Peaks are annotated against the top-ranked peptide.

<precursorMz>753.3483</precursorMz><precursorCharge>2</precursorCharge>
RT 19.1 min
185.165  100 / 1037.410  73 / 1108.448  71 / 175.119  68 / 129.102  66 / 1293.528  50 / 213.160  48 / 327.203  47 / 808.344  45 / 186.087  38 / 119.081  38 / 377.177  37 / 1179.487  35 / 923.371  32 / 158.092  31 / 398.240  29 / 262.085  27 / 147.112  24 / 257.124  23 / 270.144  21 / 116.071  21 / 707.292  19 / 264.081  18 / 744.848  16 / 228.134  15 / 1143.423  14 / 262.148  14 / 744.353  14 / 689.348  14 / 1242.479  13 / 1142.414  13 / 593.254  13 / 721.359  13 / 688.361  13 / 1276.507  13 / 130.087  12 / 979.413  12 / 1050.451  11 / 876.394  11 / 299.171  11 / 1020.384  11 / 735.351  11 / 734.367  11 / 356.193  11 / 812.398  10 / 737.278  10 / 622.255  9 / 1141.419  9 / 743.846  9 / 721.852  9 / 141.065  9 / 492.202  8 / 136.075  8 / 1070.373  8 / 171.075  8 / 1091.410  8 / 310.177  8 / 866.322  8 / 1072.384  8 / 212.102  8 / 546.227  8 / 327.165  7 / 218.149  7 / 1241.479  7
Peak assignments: 175.119: y1, 158.092: y1-NH3, 744.848: parent-NH3(2+), 744.353: parent-H2O(2+), 979.413: y8, 1050.451: y9, 737.278: y6, 622.255: y5, 866.322: y7
Assignment: KAQQALEDETGC[Carbamidomethyl]R (confidence 90%)
PTMs: carbamidomethylation on C12; Monoisotopic mass: 1504.6940 Da; Precursor mass error: -7.9 ppm; Bond coverage: 6 of 12; Precursor neutral mass: 1504.682 Da; Stretches of unproven order: K1-Q4, E9-C12

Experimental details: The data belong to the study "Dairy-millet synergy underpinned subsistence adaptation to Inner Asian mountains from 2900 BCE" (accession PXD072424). Sample details: organism: Homo sapiens; material: dental calculus; extract: EDTA demineralization, FASP tryptic digest. The digest was prepared with trypsin. The spectra were recorded on Q Exactive HF.